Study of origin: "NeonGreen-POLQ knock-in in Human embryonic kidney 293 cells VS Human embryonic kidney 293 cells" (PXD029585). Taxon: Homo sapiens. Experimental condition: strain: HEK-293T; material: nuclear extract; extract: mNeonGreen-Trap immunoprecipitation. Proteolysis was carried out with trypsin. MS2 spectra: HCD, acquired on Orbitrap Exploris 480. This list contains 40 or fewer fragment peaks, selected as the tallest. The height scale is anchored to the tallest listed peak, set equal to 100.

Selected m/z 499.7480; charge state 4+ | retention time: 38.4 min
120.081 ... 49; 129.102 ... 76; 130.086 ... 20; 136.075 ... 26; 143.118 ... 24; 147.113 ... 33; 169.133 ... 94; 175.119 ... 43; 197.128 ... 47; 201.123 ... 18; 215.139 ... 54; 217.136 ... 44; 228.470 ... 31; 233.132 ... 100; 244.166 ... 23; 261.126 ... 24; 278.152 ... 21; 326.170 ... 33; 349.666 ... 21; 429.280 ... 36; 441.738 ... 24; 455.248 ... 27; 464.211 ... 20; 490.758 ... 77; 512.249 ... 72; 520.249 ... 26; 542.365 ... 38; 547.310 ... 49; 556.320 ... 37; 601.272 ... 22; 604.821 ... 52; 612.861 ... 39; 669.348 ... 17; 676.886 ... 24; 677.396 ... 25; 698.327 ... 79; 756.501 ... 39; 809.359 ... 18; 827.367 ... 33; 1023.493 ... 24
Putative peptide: QKEGESEDLASRLQYSR
Conf.: fairly confident, 90%
Modified residues: none | Chemical formula: C82H134N26O32 | Calculated monoisotopic mass: 1994.9657 Da | Error: -1.4 ppm | Cleavages seen: 5 of 16 | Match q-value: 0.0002 | Precursor neutral mass: 1994.963 Da | Stretches of unproven order: Q1-S6, L9-A10, S11-S16
Ions assigned: 175.119: y(1) | 455.248: y(7)++ | 547.310: y(9)++ | 604.821: y(10)++ | 669.348: y(11)++ | 120.081: b(2)-H2O++ | 136.075: imm(Y)
Looks chimeric with: M(ox)IVDPVEPHGEMK [z=3] - 147.113: y(1) | 261.126: b(2) | 278.152: y(2) | 601.272: y(5) | 698.327: y(6) | 827.367: y(7) | 1023.493: y(9)